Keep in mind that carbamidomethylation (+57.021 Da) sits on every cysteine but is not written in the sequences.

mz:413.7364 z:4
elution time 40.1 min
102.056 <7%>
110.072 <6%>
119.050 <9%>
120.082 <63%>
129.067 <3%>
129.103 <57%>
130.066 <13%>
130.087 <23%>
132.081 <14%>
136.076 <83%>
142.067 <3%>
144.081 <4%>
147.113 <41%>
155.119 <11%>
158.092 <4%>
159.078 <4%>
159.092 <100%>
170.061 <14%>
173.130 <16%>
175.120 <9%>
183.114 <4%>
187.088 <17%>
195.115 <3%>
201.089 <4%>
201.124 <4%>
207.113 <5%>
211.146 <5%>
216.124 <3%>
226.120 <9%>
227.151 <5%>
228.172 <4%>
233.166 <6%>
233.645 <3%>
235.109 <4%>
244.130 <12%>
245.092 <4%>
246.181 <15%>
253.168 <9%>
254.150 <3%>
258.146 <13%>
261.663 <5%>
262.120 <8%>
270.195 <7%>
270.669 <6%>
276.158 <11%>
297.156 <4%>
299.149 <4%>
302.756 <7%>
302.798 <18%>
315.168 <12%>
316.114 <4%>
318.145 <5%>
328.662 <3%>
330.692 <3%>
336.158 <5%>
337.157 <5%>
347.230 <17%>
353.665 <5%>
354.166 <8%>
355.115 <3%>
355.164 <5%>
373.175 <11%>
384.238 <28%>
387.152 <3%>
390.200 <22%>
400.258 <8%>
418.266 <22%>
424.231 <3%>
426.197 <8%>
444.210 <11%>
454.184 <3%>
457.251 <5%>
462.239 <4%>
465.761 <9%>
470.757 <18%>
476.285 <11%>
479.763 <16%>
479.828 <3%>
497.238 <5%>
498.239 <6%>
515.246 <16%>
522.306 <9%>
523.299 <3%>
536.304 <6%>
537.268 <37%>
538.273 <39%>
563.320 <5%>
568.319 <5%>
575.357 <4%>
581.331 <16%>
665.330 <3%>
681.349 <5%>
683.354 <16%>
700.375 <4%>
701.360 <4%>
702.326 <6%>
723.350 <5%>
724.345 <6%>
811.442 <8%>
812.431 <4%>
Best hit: LRNPSDKFIYATVK (99%)
Modifications: none
Chemical formula: C76H122N20O21
Calculated monoisotopic mass: 1650.9093 Da
Share of listed intensity explained: 43%
Observed mass: 1650.916 Da
Stretches of unproven order: L1-R2, P4-S5
Labelled peaks:
147.11: y1
246.18: y2
347.23: y3
418.27: y4
581.33: y5
270.20: b2
384.24: b3
568.32: b5
683.35: b6
811.44: b7
479.76: b8++
536.30: b9++
129.10: y1-H2O
130.09: y1-NH3
228.17: y2-H2O
400.26: y4-H2O
201.12: y4-NH3++
563.32: y5-H2O
476.29: y8-H2O++
253.17: b2-NH3
665.33: b6-H2O
470.76: b8-H2O++
318.15: YAT-H2O internal
336.16: YAT internal
120.08: imm F
136.08: imm Y
Another precursor seems to contribute: KDAEAWFNEK (3+), giving b2 244.13, y2 276.16, b3 315.17, y3 390.20, b4 444.21, b5 515.25, y4 537.27, y5 723.35

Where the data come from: Species in the dataset: Mus musculus and Rattus norvegicus. Proteolytic enzyme: trypsin. Peptides were fragmented with HCD.